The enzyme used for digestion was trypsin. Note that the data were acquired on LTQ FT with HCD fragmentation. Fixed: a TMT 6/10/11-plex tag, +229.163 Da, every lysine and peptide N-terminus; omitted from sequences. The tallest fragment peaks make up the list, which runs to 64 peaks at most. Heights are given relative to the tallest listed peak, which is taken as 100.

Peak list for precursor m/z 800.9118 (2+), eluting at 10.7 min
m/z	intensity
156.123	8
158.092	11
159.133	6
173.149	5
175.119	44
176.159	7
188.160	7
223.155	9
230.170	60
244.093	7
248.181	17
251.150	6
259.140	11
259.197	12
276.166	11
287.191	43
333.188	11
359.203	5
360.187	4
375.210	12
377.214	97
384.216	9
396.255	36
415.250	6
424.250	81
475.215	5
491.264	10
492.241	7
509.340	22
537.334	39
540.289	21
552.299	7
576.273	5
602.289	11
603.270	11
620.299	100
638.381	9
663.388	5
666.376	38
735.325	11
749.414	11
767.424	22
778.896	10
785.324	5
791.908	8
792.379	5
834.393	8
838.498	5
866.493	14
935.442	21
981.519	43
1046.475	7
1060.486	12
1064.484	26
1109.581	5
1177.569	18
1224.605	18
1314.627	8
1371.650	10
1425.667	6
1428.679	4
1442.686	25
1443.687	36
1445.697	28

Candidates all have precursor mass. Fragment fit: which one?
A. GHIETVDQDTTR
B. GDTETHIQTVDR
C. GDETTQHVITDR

A: GHIETVDQDTTR.

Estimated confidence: 99%
Annotation:
158.092 → y1-NH3
175.119 → y1
223.155 → int. HI-CO
230.170 → whole tag
244.093 → int. DQ
251.150 → int. HI
259.140 → y2-NH3
259.197 → a1
276.166 → y2
287.191 → b1
359.203 → y3-H2O
360.187 → y3-NH3
377.214 → y3
396.255 → a2
424.250 → b2
475.215 → y4-NH3
491.264 → b7++
492.241 → y4
509.340 → a3
537.334 → b3
602.289 → y5-H2O
603.270 → y5-NH3
620.299 → y5
638.381 → a4
666.376 → b4
735.325 → y6
749.414 → b5-H2O
767.424 → b5
791.908 → parent-H2O++
834.393 → y7
838.498 → a6
866.493 → b6
935.442 → y8
981.519 → b7
1046.475 → y9-H2O
1064.484 → y9
1109.581 → b8
1177.569 → y10
1224.605 → b9
1314.627 → y11